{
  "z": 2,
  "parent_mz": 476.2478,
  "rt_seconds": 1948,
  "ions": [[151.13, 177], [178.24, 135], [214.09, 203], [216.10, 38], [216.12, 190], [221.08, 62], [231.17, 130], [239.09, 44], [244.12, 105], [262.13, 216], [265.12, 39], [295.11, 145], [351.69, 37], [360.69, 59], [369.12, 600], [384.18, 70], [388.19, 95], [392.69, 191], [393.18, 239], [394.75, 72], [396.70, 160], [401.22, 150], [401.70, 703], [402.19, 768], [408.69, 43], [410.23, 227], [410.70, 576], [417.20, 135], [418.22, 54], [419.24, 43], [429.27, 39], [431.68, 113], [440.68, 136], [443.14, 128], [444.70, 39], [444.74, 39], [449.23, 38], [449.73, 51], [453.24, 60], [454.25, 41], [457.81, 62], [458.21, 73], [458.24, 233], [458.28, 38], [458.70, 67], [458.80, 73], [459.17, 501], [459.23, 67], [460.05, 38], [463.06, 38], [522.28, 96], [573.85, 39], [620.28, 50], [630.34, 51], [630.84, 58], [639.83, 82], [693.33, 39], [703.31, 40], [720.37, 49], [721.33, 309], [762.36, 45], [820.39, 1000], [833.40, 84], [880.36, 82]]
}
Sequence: FRDNSTVL [confident]
Modified residues: none
Monoisotopic mass: 950.4821 Da
Precursor mass error: -1.2 ppm
Share of listed intensity explained: 38%
Bonds covered: 3 of 7
Observed mass: 950.481 Da
Peak annotations: 231.17 = y(2); 401.70 = b(7)-H2O++; 402.19 = b(7)-NH3++; 410.70 = b(7)++; 620.28 = b(5); 693.33 = a(6); 703.31 = b(6)-H2O; 721.33 = b(6); 820.39 = b(7)

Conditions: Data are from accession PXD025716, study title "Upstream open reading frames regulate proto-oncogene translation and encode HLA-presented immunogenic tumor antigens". Organism(s): Homo sapiens. The sample: material: CD34-enriched hematopoietic progenitor cells from mobilized blood; clinical group: benign (no hematological malignancy); extract: HLA class I peptides (W6/32 immunoaffinity); method: nano-LC-MS/MS, Orbitrap Fusion Lumos, CID, positive. Enzyme: none (no digestion step). MS/MS fragmentation: CID.